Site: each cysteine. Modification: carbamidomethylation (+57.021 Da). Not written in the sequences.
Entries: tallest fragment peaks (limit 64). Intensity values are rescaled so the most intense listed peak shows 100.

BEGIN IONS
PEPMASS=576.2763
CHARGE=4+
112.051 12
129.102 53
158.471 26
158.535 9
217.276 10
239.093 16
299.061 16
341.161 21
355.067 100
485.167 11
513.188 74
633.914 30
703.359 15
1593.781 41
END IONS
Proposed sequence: HGASCPVGMGVSCSADRNIKAK
Est. probability: 0.60
Other possibilities: other, 0.40
Measured neutral mass: 2301.076 Da
Labelled peaks: y1-H2O at 129.102, b5 at 513.188, y13(2+) at 703.359, y15 at 1593.781

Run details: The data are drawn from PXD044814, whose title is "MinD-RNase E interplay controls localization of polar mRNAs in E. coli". Source species: Escherichia coli. Digested with trypsin. Measurements were performed with Q Exactive Plus as the instrument. Peaks come from MaxQuant's processed lists, in which most multiply charged fragments are given as 1+.